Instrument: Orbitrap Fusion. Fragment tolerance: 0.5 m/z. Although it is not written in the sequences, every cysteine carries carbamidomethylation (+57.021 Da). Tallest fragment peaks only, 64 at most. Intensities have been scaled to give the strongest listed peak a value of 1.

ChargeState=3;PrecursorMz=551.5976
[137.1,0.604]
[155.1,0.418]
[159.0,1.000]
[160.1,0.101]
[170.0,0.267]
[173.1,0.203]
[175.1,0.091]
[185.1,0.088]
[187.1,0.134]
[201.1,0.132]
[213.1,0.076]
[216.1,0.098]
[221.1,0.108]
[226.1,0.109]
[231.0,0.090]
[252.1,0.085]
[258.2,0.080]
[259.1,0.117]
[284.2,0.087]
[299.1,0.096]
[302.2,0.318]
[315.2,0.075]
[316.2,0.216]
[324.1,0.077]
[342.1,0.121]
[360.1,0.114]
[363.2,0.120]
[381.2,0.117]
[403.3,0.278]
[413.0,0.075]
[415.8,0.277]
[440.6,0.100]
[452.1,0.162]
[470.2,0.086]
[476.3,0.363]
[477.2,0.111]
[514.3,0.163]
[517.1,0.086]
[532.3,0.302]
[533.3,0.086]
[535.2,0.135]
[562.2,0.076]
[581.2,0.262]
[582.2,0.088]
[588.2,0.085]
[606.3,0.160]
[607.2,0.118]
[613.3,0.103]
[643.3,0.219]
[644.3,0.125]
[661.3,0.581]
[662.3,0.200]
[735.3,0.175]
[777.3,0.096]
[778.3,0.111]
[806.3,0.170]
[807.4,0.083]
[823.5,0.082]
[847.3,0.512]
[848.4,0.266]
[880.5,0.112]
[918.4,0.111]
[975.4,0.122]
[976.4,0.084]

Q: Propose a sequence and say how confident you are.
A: AEK(+8)DEPGAWEETFK(+8), 0.99

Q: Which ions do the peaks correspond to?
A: y1-18 (137.1) | y1 (155.1) | W immonium (159.0) | a2 (173.1) | b2 (201.1) | y2-18 (284.2) | y2 (302.2) | y3 (403.3) | b4 (452.1) | y4-18 (514.3) | y4 (532.3) | y4 13C (533.3) | b5 (581.2) | b5 13C (582.2) | y5-18 (643.3) | y5 (661.3) | y5 13C (662.3) | b7 (735.3) | b8 (806.3) | b8 13C (807.4) | y6 (847.3) | y6 13C (848.4) | y7 (918.4) | y8 (975.4) | y8 13C (976.4)